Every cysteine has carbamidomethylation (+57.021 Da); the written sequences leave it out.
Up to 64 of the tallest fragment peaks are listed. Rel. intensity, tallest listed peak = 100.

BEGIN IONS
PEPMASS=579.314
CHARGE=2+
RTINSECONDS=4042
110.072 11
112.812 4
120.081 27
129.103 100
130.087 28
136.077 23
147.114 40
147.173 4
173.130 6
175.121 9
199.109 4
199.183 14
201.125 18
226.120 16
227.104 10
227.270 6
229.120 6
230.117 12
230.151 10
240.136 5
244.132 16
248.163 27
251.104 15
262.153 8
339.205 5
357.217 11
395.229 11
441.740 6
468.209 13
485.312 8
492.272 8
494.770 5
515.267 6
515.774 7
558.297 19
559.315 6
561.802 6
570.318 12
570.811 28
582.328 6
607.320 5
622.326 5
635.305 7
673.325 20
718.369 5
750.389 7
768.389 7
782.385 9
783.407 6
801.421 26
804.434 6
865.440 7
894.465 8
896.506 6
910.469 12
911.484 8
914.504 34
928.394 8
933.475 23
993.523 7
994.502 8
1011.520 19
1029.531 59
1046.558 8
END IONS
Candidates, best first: {"KDLKDYFTK": "almost certain, 99%"}
Modified residues: none
Share of listed intensity explained: 69%
Backbone bonds with an ion: 8 of 8
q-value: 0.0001
Protein: Heterogeneous nuclear ribonucleoprotein A/B (HNRNPAB, Q99729)
Residues: 83-91
Organism: Homo sapiens
Explained peaks:
ion	m/z
imm(F)	120.081
y1-18	129.103
y1-17	130.087
imm(Y)	136.077
y1	147.114
int DL-28	201.125
b2-18	226.120
b2-17	227.104
int DL	229.120
y2-18	230.151
b2	244.132
y2	248.163
b3-18	339.205
b3	357.217
y3	395.229
b4	485.312
y8(2+)	515.267
y4	558.297
precursor-18(2+)	570.318
precursor-17(2+)	570.811
b5-18	582.328
y5	673.325
y6-18	783.407
y6	801.421
b7	910.469
y7	914.504
b8-17	994.502
b8	1011.520
y8	1029.531

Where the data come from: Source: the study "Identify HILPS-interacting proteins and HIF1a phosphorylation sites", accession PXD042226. The sample material stems from Homo sapiens. Conditions of this sample: material: RNA pull-down eluate; treatment: bait: biotinylated sense HILPS RNA. For digestion, trypsin was used. Spectra were acquired by HCD fragmentation; the instrument was Q Exactive.